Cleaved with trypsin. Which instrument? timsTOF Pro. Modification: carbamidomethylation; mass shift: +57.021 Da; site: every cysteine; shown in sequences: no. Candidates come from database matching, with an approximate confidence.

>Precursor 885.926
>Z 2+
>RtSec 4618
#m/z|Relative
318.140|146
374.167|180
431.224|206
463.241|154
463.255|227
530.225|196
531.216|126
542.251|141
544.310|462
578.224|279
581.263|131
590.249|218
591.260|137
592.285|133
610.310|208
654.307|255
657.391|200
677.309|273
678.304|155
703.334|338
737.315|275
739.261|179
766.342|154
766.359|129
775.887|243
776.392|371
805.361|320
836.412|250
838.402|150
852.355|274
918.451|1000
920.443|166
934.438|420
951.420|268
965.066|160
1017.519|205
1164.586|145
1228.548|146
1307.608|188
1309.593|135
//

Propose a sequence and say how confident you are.
GYPLIIYDVFPDACK (90%)

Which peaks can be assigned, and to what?
318.140 [b3]; 431.224 [b4]; 544.310 [b5]; 590.249 [y5]; 657.391 [b6]; 737.315 [y6]; 775.887 [y13^2]; 776.392 [y13^2 13C]; 836.412 [y7]; 951.420 [y8]

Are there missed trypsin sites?
The peptide contains none.